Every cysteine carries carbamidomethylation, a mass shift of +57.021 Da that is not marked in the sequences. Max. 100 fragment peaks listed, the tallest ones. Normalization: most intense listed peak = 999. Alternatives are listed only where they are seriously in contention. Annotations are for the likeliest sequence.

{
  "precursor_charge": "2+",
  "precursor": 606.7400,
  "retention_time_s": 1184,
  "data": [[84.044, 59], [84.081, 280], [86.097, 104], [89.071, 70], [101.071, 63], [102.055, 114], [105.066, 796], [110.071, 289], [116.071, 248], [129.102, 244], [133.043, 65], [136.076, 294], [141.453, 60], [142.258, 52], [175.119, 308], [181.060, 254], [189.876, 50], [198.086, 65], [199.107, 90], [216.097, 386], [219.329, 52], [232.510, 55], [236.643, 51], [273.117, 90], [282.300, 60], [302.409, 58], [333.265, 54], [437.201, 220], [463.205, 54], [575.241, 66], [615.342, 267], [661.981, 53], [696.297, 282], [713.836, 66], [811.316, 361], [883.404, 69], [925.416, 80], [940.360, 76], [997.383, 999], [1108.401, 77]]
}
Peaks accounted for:
ion	m/z
y1 +R	175.119
y3 +MM	437.201
y5 +CV	696.297
y6 +D	811.316
y7 +E	940.360
y8 +G	997.383
b2 +SQ	216.097
b3 +G	273.117
y9-NH3	1108.401
b2-H2O	198.086
imm E-H2O	84.044
imm Q	101.071
imm E	102.055
imm C(cam)	133.043
Call: SQGEDCVMMR, strong
Formula: C45H77N15O18S3
Calculated monoisotopic mass: 1211.4733 Da
Intensity explained: 45%
Bonds covered: 6 of 9
Residues the ladder does not order: S1-Q2, C6-V7

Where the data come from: The biological material was derived from Homo sapiens. Conditions of this sample: material: urine; method: MStern blot, Q Exactive, 75 min gradient, DDA. Proteolysis was carried out with trypsin. Fragmentation | HCD.